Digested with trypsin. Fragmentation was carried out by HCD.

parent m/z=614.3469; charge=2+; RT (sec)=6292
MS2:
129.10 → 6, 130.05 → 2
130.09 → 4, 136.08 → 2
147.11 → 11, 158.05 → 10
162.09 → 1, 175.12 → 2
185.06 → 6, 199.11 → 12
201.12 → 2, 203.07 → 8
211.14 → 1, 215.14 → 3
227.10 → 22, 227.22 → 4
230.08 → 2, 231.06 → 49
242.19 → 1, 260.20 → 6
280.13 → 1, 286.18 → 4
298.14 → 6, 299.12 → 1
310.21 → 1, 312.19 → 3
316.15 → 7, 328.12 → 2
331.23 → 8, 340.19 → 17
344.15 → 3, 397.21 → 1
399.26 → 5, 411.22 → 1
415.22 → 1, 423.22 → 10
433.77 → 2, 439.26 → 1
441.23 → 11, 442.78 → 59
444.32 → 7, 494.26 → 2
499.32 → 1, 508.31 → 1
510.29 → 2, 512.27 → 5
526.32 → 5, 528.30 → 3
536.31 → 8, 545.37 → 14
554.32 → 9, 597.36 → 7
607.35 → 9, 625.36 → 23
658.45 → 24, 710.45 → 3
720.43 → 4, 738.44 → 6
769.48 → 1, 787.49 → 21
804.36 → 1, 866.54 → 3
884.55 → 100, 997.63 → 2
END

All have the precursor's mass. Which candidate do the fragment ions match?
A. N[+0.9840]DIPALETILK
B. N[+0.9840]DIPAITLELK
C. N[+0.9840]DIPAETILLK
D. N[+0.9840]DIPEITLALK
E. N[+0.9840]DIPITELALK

The answer is D. Matched b and y ions: 9 for A, 9 for B, 9 for C, 13 for D and 11 for E.

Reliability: very strong
Marked peaks: [(129.10, "y1-H2O"), (130.09, "y1-NH3"), (147.11, "y1"), (199.11, "int(PE-CO)"), (203.07, "a2"), (211.14, "int(IP)"), (215.14, "int(IT)"), (227.10, "int(PE)"), (231.06, "b2"), (242.19, "y2-H2O"), (260.20, "y2"), (286.18, "int(TLA)"), (316.15, "a3"), (331.23, "y3"), (340.19, "int(IPE)"), (344.15, "b3"), (399.26, "int(ITLA)"), (433.77, "y8-H2O^2"), (441.23, "int(PEIT)"), (442.78, "y8^2"), (444.32, "y4"), (499.32, "y9^2"), (545.37, "y5"), (554.32, "int(PEITL)"), (625.36, "int(PEITLA)"), (658.45, "y6"), (769.48, "y7-H2O"), (787.49, "y7"), (866.54, "y8-H2O"), (884.55, "y8"), (997.63, "y9")]